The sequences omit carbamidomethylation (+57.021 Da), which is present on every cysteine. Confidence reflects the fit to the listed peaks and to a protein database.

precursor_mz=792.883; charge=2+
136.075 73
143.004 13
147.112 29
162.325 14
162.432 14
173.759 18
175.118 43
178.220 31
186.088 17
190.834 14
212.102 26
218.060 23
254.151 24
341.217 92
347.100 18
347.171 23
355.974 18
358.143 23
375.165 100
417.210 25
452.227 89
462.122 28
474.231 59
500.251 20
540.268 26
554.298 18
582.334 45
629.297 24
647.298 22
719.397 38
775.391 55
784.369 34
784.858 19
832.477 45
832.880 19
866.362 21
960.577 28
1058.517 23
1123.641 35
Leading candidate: CGEDYKLHFIFR
Confidence in the match: 0.99
Modified residues: only the fixed ones; Formula: C73H105N19O19S; Precursor neutral mass: 1583.751 Da; Residues the ladder does not order: C1-G2, F9-F11
Identified fragments: 136.075 imm(Y), 175.118 y1, 218.060 b2, 347.100 b3, 462.122 b4, 582.334 y4, 719.397 y5, 784.369 parent-NH3^2, 832.477 y6, 866.362 b7, 960.577 y7, 1123.641 y8

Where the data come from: Sample from Homo sapiens. Recorded for this sample: material: retinal pigment epithelium, organelle-enriched fraction; clinical group: early AMD (Minnesota Grading System stage 2). The protease used was trypsin. Recorded on Orbitrap Fusion Lumos.